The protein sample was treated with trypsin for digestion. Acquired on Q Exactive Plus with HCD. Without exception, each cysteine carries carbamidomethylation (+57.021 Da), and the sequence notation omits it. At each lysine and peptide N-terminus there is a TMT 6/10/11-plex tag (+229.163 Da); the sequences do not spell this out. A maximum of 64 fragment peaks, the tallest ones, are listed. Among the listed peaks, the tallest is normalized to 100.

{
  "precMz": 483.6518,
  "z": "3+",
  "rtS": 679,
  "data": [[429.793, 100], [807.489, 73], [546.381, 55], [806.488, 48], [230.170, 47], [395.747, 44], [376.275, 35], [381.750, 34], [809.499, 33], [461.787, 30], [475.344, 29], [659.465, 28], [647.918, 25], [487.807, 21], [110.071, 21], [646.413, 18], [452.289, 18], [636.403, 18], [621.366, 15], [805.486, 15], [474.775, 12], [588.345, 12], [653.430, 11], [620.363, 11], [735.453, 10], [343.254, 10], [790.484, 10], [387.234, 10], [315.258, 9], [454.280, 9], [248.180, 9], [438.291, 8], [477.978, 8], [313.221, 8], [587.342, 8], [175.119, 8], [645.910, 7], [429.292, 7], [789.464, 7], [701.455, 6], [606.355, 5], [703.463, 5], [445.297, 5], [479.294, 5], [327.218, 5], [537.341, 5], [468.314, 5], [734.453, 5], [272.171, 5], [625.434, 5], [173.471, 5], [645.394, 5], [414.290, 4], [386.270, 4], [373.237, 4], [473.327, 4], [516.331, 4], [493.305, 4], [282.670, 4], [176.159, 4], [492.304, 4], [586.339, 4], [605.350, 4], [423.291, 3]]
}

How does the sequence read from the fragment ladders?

The neutral mass calculated from the precursor m/z 483.6518 and charge 3+ is 1447.934 Da.

In the y series, reading runs from the C-terminus and begins at water plus a proton (19.018):
y1 376.275: +357.257 = K(+229.16)
y2 475.344: +99.069 = V
y3 546.381: +71.037 = A
y4 659.465: +113.084 = L/I
Whole peptide (MH+) minus the last y ion: 789.48 = an unread stretch

The b series is read from the N-terminus and starts from a proton (1.007):
b1 386.270: +385.263 = R with the terminal +229.16
b ion 653.430: +267.160 = an unread stretch
b ion 790.484: +137.054 = H

What the steps support is R(267.160 Da)HLAVK; they leave the rest open. L = Leu or Ile.

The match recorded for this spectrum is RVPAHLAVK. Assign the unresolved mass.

267.160: VPA, 267.158 by calculation
Peptide mass: 1447.939 Da (calculated).

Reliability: 99%
Fragment assignments: 110.071 -> imm(H); 230.170 -> whole tag; 327.218 -> b4²⁺; 376.275 -> y1; 386.270 -> b1; 387.234 -> b5-NH3²⁺; 395.747 -> b5²⁺; 452.289 -> b6²⁺; 468.314 -> b2-NH3; 475.344 -> y2; 477.978 -> precursor-NH3³⁺; 479.294 -> b7-NH3²⁺; 487.807 -> b7²⁺; 537.341 -> b8²⁺; 546.381 -> y3; 625.434 -> a4; 636.403 -> b4-NH3; 653.430 -> b4; 659.465 -> y4; 790.484 -> b5